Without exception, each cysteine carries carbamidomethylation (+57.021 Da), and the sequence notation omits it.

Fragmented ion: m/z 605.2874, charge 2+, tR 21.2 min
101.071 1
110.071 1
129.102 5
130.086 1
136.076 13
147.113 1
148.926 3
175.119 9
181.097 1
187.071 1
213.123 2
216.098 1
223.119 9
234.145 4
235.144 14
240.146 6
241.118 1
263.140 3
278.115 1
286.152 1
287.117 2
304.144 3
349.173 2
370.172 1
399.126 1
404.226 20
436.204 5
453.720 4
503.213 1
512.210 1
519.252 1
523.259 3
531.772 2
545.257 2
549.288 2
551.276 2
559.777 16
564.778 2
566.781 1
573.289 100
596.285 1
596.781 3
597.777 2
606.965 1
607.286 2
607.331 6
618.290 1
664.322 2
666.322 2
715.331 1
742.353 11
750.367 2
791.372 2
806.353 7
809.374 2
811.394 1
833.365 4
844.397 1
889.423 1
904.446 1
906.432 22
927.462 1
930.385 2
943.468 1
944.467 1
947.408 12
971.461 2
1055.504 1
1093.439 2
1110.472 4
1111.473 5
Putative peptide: M(+15.99)RPE(+14.02)FDTQR
Confidence: very likely, 90%
Modified residues: oxidation on M1 and methylation on E4; Molecular formula: C50H80N16O17S; Mass error: -0.5 ppm; Explained intensity: 57%; Backbone bonds with an ion: 7 of 8; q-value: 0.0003; Order taken from the database: T7-Q8
Assigned peaks: y_1 175.119 | y_3 404.226 | y_4 519.252 | y_5 666.322 | y_6 809.374 | y_7 906.432 | y_7(2+) 453.720 | y_8(2+) 531.772 | b_2 304.144 | b_6 806.353 | y_2-NH3 286.152 | y_6-H2O 791.372 | y_8-NH3(2+) 523.259 | b_2-CH4SO 240.146 | b_2-NH3 287.117 | b_6-CH4SO 742.353 | b_8-CH4SO 971.461 | precursor-CH4SO(2+) 573.289 | precursor-H2O(2+) 596.285 | precursor-NH3(2+) 596.781 | internal-PE(+14.02)FD 503.213 | immonium Q 101.071

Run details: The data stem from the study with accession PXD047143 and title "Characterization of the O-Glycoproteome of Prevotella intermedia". Taxonomy: Prevotella intermedia ATCC 25611 = DSM 20706. Conditions of this sample: strain: ATCC 25611. The digesting enzyme was trypsin. These spectra were measured on Orbitrap Fusion Lumos.